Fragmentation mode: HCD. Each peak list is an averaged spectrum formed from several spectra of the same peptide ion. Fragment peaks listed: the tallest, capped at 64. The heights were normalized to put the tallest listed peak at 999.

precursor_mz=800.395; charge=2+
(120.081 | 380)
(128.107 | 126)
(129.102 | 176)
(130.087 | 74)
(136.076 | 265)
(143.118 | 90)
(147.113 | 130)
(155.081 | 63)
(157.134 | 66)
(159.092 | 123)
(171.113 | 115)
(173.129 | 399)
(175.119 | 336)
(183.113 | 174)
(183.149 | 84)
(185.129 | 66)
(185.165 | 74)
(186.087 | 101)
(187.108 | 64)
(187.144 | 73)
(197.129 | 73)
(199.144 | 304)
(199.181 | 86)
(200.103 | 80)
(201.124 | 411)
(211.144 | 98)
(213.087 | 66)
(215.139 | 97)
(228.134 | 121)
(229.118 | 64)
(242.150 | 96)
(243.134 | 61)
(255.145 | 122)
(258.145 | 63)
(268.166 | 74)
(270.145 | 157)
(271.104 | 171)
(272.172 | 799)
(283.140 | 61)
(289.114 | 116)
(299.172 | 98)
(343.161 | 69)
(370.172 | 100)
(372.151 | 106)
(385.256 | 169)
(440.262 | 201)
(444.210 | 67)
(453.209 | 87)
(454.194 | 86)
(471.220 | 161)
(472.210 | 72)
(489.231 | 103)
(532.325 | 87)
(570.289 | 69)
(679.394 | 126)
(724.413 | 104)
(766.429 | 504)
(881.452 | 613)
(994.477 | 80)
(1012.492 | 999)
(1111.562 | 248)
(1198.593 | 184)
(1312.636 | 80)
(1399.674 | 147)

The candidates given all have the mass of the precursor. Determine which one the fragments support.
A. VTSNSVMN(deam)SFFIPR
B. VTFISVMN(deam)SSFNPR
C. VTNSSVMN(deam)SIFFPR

Answer: A (VTSNSVMN(deam)SFFIPR).

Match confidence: 99%
Matched peaks:
m/z 120.081: imm. F
m/z 173.129: a2
m/z 175.119: y1
m/z 183.113: b2-H2O
m/z 183.149: int(IP-CO)
m/z 187.108: int(SV)
m/z 201.124: b2
m/z 211.144: int(IP)
m/z 255.145: y2-NH3
m/z 270.145: b3-H2O
m/z 271.104: int(SNS-H2O)
m/z 272.172: y2
m/z 289.114: int(SNS)
m/z 385.256: y3
m/z 471.220: b5-H2O
m/z 489.231: b5
m/z 532.325: y4
m/z 570.289: b6-H2O
m/z 679.394: y5
m/z 766.429: y6
m/z 881.452: y7
m/z 994.477: y8-H2O
m/z 1012.492: y8
m/z 1111.562: y9
m/z 1198.593: y10
m/z 1312.636: y11
m/z 1399.674: y12